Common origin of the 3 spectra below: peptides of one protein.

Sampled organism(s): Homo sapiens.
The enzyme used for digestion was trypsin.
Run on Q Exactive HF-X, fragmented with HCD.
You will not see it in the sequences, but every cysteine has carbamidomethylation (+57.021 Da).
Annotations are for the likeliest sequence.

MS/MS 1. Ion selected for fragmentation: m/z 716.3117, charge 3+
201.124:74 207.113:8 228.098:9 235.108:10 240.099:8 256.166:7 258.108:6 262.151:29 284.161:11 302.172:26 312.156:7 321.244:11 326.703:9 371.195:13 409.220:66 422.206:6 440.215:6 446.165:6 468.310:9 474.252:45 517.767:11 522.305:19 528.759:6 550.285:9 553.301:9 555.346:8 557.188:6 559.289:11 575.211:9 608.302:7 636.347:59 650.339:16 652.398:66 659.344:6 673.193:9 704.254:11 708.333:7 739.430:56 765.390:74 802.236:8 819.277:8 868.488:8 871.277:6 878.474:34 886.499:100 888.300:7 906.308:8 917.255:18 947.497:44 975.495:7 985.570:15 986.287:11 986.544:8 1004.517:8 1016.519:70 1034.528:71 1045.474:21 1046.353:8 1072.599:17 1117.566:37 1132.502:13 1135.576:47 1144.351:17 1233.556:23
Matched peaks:
- a2, 235.108
- y3, 321.244
- y6^2+, 326.703
- b4-H3PO4, 446.165
- y4, 468.310
- y5, 555.346
- b5-H3PO4, 575.211
- y6, 652.398
- b5, 673.193
- b6-H3PO4, 704.254
- y7, 739.430
- b6, 802.236
- b7-H3PO4, 819.277
- y8-H2O, 868.488
- y8, 886.499
- b8-H3PO4, 906.308
- b7, 917.255
- y9, 985.570
- b8-H2O, 986.287
- y10, 1072.599
- b10-H2O, 1144.351
Match: FDS(ph)NEEDSASVFSPSFGLK(+4)
How sure: 0.98
Also possible: none

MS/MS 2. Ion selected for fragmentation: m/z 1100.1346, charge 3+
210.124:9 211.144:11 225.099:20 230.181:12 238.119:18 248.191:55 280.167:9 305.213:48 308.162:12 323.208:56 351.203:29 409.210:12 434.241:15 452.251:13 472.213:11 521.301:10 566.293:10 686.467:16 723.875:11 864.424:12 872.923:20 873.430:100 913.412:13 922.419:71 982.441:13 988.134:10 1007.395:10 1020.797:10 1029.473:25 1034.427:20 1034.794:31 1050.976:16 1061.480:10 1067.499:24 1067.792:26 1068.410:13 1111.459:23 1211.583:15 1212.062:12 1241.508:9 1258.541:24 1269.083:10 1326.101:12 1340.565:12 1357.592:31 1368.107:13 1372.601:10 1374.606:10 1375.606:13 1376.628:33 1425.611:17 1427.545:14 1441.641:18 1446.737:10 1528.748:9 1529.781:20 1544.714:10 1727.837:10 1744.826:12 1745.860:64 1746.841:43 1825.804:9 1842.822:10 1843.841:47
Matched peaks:
- int PI, 211.144
- b3-H3PO4, 238.119
- y3, 305.213
- b4-H3PO4, 351.203
- b5-H3PO4, 452.251
- y4, 472.213
- y5-H3PO4, 521.301
- b6-H3PO4, 566.293
- y13-H3PO4^2+, 723.875
- y16-H3PO4^2+, 873.430
- y16-H2O^2+, 913.412
- y16^2+, 922.419
- y27^3+, 1020.797
- b11-H3PO4, 1111.459
- y23-H3PO4^2+, 1269.083
- y24-H3PO4^2+, 1326.101
- b24^2+, 1340.565
- b13-H3PO4, 1357.592
- y11, 1374.606
- y11 isotope, 1375.606
- y25-H3PO4^2+, 1376.628
- y25^2+, 1425.611
- y13-H3PO4, 1446.737
- y13, 1544.714
- y16-H3PO4, 1745.860
- y16-H2O, 1825.804
- y16, 1843.841
Match: AS(ph)PITNDGEDEFVPSDGLDK(+4)DEYTFS(ph)PGK(+4)
How sure: 0.98
Also possible: none

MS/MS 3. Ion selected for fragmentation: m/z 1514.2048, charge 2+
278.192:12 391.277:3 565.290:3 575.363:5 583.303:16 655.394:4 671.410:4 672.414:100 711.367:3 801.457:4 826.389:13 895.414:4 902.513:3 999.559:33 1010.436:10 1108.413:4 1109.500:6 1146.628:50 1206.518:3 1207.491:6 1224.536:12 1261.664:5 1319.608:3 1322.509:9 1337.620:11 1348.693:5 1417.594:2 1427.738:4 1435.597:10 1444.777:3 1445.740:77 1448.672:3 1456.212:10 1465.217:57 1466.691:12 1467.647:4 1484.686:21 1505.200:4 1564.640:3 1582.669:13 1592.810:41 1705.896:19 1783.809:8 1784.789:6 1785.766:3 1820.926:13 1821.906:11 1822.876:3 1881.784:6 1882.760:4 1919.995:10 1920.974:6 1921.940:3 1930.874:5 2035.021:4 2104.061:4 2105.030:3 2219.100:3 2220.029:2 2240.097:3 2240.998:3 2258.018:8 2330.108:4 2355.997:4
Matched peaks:
- y2, 278.192
- y3, 391.277
- b5-H2O, 565.290
- y5, 575.363
- b5, 583.303
- y6-NH3, 655.394
- y6, 672.414
- b6, 711.367
- y7, 801.457
- b7, 826.389
- b8-H3PO4, 895.414
- y8, 902.513
- y9, 999.559
- b9-H3PO4, 1010.436
- b9, 1108.413
- b10-H3PO4, 1109.500
- y10, 1146.628
- b10, 1207.491
- b11-H3PO4, 1224.536
- y11, 1261.664
- b11, 1322.509
- b12-H3PO4, 1337.620
- y12, 1348.693
- b12-H2O, 1417.594
- y13-H2O, 1427.738
- b12, 1435.597
- y13, 1445.740
- p-H3PO4^2+, 1465.217
- b13-H3PO4, 1484.686
- p-H2O^2+, 1505.200
- b13-H2O, 1564.640
- b13, 1582.669
- y14, 1592.810
- y15, 1705.896
- b16-H3PO4, 1783.809
- y16, 1820.926
- b16, 1881.784
- y17, 1919.995
- b17-H3PO4, 1930.874
- y18, 2035.021
- y19-H3PO4, 2104.061
- b20-H3PO4, 2258.018
- b20, 2355.997
Match: K(+4)TSFDQDS(ph)DVDIFPSDFPTEPPSLPR(+6)
How sure: 0.99
Also possible: none

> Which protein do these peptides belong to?
DNA topoisomerase 2-beta (TOP2B, Q02880).